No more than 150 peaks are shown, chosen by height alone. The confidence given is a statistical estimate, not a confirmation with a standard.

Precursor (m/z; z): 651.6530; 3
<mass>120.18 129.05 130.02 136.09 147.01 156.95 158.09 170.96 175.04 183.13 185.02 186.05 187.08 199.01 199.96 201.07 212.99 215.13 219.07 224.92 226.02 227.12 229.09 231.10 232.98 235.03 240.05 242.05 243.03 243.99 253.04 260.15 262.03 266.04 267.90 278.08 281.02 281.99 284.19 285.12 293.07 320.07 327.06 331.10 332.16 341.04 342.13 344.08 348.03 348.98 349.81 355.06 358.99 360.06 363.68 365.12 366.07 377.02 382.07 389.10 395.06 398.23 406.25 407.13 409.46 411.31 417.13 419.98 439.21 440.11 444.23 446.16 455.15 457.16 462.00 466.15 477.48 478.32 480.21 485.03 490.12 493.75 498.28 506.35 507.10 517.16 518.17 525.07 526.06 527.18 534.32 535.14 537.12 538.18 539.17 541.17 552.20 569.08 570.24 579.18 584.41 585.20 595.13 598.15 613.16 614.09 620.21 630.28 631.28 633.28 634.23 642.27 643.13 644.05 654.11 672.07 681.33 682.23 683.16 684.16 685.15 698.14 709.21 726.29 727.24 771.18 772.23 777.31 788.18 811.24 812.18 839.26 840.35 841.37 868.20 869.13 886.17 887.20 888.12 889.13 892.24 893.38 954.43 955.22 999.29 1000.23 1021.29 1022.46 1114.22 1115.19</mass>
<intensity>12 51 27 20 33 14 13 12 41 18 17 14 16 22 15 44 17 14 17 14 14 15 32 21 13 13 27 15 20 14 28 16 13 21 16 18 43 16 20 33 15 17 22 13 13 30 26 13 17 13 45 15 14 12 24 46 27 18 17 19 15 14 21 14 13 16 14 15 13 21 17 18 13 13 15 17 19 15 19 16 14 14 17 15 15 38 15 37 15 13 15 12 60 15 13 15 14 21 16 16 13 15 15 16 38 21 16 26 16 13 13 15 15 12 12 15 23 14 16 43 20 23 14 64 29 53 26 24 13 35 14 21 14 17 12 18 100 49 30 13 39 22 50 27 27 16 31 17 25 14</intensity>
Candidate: KHEAFLLDLN(deam)SFGDSMK [probable]
Modified residues: deamidation on N10 | Precursor mass error: +1.1 ppm | Matched intensity: 26% | Bonds covered: 13 of 16 | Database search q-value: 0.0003 | Source protein: Spectrin alpha chain, erythrocytic 1 (SPTA1, P02549) | Location: 940-956 | Taxon: Homo sapiens | Precursor neutral mass: 1951.937 Da
Ion assignments:
y1-H2O	129.05
y1	147.01
b2	266.04
y2	278.08
y3	365.12
b3	395.06
b4	466.15
b9++	534.32
y5	537.12
y5 iso1	538.18
b5	613.16
b5 iso1	614.09
y6	684.16
y6 iso1	685.15
b6-NH3 or b12++	709.21
b6	726.29
b6 iso1	727.24
y7	771.18
y7 iso1	772.23
y8	886.17
y8 iso1	887.20
b8	954.43
y9	999.29
y9 iso1	1000.23

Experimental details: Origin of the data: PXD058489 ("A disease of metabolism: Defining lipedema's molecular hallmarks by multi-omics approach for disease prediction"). Species: Homo sapiens. Protease: trypsin. What were the spectra measured on? Orbitrap Fusion Lumos. Fragment masses are of low resolution, good to about 0.5 m/z.